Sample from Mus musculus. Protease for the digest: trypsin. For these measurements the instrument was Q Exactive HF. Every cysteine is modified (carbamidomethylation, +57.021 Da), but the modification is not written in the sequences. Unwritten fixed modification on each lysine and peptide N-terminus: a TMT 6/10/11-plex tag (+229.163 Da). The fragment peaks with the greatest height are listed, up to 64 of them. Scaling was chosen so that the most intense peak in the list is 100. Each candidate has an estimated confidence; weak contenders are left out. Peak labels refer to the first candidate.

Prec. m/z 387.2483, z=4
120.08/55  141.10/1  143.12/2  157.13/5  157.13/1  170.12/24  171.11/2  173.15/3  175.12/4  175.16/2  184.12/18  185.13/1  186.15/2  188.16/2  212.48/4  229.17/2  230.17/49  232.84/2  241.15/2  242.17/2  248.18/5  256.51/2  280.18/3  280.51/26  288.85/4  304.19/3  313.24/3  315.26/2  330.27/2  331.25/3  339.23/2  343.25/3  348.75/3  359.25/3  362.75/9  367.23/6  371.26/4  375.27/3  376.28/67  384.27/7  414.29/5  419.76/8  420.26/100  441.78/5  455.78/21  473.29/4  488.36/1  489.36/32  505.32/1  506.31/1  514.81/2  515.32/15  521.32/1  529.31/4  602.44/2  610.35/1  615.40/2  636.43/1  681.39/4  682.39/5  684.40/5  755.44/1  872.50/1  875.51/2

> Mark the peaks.
y1+ +K = 376.28, y2+ +L = 489.36, y3+ +F = 636.43, b1+ +H = 367.23, b1++ = 184.12, b2++ +K = 362.75, b2+++ = 242.17, b3++ +D = 420.26, b3+++ = 280.51, b4++ +A = 455.78, b4+++ = 304.19, b5++ +F = 529.31, y1-NH3+ = 359.25, a1+ = 339.23, int KD = 473.29, immonium F = 120.08, intact tag = 230.17

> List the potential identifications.
#1 HKDAFLK | very strong

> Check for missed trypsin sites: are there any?
1 in total, after K2.

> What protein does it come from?
Dihydrolipoyllysine-residue succinyltransferase component of 2-oxoglutarate dehydrogenase complex, mitochondrial (Dlst, Q9D2G2), residues 267 to 273.

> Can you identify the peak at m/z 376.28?
m/z 376.28 = y1+; the last residue (K), charge 1+.